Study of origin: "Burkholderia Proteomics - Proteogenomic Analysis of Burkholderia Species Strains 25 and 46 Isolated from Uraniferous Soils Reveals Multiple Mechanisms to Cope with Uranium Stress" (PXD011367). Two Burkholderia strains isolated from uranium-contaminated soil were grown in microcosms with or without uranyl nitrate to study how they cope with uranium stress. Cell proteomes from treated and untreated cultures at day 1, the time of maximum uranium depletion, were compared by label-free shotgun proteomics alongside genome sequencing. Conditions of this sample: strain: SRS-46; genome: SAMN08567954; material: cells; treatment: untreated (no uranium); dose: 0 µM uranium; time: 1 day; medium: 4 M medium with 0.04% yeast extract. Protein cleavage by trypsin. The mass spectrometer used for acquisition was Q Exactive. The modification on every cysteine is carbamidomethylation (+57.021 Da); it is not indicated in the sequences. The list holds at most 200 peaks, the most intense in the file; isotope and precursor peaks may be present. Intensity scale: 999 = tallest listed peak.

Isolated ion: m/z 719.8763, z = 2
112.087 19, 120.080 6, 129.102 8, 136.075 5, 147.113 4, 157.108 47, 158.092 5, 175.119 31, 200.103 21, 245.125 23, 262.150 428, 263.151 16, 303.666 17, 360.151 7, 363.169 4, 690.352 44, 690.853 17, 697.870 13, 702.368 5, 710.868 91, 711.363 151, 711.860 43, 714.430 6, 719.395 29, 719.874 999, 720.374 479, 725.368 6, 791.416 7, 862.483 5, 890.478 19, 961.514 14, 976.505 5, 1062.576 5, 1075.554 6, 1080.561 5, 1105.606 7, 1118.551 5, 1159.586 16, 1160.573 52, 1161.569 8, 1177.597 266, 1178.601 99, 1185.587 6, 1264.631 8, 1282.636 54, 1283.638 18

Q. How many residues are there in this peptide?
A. Number of residues: 12.

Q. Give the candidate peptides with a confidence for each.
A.
1. RPFYNIVATDSR	0.99

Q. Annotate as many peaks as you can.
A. p++ 719.874 | p++ isotope 720.374 | y2 262.150 | b10 1177.597 | p-NH3++ 711.363 | b10 isotope 1178.601 | p-H2O++ 710.868 | y11 1282.636 | b10-NH3 1160.573 | y1-H2O 157.108 | p-NH3++ isotope 711.860 | y1 175.119 | y2-NH3 245.125 | immonium R-NH3 112.087 | b7 890.478 | y11 isotope 1283.638 | b10-H2O 1159.586 | y2 isotope 263.151 | b8 961.514 | b10-NH3 isotope 1161.569 | b11 1264.631 | b6 791.416 | y3-NH3 360.151 | y10 1185.587 | immonium F 120.080 | b9 1062.576 | y1-NH3 158.092 | immonium Y 136.075

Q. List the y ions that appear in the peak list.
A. y1, y2, y10 and y11.

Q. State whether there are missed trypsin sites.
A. The peptide contains none.

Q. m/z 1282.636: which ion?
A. The ion observed at m/z 1282.636 is y11. It represents the last 11 residues (PFYNIVATDSR), charge 1+.